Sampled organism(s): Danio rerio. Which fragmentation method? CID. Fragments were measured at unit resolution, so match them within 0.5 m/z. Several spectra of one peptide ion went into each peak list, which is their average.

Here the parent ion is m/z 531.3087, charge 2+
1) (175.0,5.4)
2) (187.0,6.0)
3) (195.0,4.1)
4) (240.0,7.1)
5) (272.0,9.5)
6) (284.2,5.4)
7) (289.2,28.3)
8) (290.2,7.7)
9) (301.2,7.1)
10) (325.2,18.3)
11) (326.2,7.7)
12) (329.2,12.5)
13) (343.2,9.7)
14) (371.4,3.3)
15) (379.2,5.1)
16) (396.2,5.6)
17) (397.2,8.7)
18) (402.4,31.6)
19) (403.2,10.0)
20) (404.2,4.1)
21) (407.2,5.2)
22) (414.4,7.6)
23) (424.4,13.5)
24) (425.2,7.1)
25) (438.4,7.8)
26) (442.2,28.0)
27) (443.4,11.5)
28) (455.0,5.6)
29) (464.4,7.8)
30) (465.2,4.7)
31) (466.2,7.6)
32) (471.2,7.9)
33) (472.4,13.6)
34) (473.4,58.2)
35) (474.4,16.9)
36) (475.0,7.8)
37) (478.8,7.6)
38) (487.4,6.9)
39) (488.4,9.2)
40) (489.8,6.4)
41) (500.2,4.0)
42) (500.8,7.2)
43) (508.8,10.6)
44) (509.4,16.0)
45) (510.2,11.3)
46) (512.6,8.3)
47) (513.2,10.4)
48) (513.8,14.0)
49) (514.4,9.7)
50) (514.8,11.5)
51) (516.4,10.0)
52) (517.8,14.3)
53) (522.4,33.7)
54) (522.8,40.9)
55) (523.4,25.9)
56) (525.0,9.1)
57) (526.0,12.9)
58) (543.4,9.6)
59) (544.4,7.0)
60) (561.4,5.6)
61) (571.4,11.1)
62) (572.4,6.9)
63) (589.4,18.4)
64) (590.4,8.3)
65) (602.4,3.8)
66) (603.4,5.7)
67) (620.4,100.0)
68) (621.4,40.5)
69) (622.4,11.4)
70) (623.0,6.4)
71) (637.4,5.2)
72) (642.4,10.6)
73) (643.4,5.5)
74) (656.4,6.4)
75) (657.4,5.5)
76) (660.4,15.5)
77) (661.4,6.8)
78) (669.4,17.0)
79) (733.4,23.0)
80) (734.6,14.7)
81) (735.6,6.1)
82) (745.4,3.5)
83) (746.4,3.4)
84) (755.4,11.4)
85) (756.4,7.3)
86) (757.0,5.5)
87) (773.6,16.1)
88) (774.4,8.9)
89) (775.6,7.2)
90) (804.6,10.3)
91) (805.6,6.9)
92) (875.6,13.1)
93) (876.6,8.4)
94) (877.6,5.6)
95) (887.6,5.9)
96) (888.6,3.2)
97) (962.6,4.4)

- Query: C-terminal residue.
  Arginine (R).

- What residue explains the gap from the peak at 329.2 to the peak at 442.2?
  gap=113.0; residue=leucine or isoleucine (L/I); residue mass=113.1

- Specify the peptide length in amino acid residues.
  10 residues.

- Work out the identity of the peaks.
  289.2 -> y2 +NR | 402.4 -> y3 +L | 473.4 -> y4 +A | 620.4 -> y5 +F | 733.4 -> y6 +L | 804.6 -> y7 +A | 875.6 -> y8 +A | 962.6 -> y9 +S | 329.2 -> b4 | 442.2 -> b5 +L | 589.4 -> b6 +F | 660.4 -> b7 +A | 773.6 -> b8 +L | 887.6 -> b9 +N | 602.4 -> y5-H2O | 603.4 -> y5-NH3 | 571.4 -> b6-H2O | 642.4 -> b7-H2O | 755.4 -> b8-H2O | 301.2 -> a4 | 561.4 -> a6 | 522.8 -> prec-H2O^2 | 403.2 -> y3 M+1 | 443.4 -> b5 M+1 | 474.4 -> y4 M+1 | 590.4 -> b6 M+1 | 621.4 -> y5 M+1 | 643.4 -> b7-H2O M+1 | 661.4 -> b7 M+1 | 774.4 -> b8 M+1 | 805.6 -> y7 M+1 | 876.6 -> y8 M+1 | 888.6 -> b9 M+1

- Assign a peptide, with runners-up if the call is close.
  VSAALFALNR (confident, 99%)

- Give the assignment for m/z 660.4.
  For m/z 660.4, the assignment is b7: the first 7 residues (VSAALFA), charge 1+.

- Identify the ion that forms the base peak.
  m/z 620.4 is assigned as y5, that is, the last 5 residues (FALNR), charge 1+.

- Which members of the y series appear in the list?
  y2, y3, y4, y5, y6, y7, y8 and y9.